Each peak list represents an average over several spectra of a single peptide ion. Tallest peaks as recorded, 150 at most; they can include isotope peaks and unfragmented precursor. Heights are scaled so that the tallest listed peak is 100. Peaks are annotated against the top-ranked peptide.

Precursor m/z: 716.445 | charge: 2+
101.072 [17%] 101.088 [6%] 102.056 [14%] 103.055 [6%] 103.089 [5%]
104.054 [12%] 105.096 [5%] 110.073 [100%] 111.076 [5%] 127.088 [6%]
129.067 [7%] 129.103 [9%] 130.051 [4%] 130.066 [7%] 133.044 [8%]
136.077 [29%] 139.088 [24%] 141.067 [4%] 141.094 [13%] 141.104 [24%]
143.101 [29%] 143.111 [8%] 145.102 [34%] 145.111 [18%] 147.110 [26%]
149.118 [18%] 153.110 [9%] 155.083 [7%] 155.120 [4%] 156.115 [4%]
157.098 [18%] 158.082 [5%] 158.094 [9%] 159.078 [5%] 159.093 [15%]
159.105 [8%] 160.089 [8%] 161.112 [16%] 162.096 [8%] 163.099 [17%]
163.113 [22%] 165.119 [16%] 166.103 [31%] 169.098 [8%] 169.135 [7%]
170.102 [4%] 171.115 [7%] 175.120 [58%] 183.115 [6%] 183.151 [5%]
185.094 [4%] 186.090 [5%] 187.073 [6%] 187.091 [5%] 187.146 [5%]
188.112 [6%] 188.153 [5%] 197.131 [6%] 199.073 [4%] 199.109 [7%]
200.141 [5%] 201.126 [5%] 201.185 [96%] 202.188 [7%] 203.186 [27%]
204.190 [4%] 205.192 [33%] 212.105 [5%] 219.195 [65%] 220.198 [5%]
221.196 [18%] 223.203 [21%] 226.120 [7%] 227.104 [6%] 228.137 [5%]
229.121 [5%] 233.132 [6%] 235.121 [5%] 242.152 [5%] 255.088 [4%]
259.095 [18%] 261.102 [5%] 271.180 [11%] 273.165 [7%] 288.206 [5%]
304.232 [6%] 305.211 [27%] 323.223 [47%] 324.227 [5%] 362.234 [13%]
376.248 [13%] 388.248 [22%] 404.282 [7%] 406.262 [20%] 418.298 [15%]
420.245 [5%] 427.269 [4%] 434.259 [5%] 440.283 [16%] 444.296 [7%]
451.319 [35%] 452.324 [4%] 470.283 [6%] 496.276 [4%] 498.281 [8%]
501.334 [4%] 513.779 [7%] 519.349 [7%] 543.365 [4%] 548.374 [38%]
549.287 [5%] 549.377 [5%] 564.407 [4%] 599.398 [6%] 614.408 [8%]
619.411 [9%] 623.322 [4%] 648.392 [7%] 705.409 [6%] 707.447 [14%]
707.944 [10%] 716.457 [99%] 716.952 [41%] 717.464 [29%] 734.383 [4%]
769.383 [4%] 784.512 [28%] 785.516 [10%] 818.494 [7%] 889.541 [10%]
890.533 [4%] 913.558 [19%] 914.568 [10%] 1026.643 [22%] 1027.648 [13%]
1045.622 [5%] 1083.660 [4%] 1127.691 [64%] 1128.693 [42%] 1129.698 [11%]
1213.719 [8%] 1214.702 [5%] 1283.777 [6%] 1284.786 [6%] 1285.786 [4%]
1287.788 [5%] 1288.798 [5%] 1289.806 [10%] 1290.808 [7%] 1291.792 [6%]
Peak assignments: 175.120 = y1; 288.206 = y2; 444.296 = y4; 543.365 = y5; 614.408 = y6; 784.512 = y8; 913.558 = y9; 1026.643 = y10; 406.262 = b1; 519.349 = b2; 648.392 = b3; 705.409 = b4; 818.494 = b5; 889.541 = b6; 1045.622 = b8; 158.094 = y1-NH3; 271.180 = y2-NH3; 427.269 = y4-NH3; 501.334 = b2-H2O; 707.447 = prec-H2O^2+; 716.457 = prec^2+; 102.056 = imm(E); 305.211 = cleaved tag; 707.944 = prec-H2O^2+ iso1; 716.952 = prec^2+ iso1; 717.464 = prec^2+ iso2; 785.516 = y8 iso1; 890.533 = b6 iso1; 914.568 = y9 iso1; 1027.648 = y10 iso1
Candidate sequences:
  [+304.2054]-TIEGLAVGVIR (prob. 0.99)
Modified residues: an iTRAQ 8-plex tag on the N-terminus | Elemental formula: C57[13C]7H114N17[15N]O18 | Backbone bonds with an ion: 10 of 10 | Protein match: LexA repressor (lexA, P0A7C2) | Residues: 187-197 | Residues the ladder does not order: none

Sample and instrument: The origin of the sample is Escherichia coli. Note that fragmentation was by HCD.